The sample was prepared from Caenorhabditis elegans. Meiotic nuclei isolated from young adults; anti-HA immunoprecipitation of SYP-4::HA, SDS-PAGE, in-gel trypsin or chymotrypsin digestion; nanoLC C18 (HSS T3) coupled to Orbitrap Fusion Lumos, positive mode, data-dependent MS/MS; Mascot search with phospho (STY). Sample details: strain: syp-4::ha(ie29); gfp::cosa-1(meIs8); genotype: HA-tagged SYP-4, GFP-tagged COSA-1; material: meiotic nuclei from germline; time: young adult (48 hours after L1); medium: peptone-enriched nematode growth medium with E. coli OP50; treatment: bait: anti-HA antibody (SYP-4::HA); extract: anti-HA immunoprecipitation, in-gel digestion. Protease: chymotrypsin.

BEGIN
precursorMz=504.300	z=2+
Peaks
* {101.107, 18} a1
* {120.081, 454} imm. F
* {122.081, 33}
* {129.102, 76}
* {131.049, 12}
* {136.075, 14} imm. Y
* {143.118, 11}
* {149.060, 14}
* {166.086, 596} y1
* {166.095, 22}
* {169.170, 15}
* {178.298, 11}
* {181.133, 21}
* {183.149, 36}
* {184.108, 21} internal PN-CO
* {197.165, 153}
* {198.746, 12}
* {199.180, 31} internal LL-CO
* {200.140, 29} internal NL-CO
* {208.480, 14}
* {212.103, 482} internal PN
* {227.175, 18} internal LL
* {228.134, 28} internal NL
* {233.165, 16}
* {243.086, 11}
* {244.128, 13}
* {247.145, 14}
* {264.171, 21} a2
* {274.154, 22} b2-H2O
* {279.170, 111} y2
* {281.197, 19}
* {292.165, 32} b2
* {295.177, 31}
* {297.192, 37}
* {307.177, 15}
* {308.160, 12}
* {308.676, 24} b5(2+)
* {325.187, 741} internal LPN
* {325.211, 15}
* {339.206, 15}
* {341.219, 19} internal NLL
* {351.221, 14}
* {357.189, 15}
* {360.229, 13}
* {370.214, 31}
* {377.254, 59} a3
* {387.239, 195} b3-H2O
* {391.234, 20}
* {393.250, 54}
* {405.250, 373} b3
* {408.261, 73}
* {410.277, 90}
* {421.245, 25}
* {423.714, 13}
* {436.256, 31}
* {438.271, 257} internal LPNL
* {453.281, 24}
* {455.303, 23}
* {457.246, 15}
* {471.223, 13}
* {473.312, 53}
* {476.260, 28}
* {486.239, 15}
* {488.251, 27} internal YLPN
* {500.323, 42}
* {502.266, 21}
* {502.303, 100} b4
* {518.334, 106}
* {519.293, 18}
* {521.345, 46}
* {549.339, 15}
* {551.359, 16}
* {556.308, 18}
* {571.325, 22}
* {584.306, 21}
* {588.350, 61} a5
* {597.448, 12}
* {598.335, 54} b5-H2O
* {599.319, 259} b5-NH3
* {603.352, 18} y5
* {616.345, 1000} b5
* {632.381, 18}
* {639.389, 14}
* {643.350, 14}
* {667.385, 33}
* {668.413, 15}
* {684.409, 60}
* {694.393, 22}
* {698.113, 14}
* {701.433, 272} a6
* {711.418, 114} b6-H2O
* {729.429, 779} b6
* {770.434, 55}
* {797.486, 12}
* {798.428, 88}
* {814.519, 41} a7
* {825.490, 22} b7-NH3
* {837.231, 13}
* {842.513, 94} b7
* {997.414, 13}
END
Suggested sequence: KYLPNLLF [high, 99%]
Molecular formula: C51H78N10O11
Calculated mass: 1006.5852 Da
Explained intensity: 77%
Bond coverage: 6 of 7
Precursor neutral mass: 1006.585 Da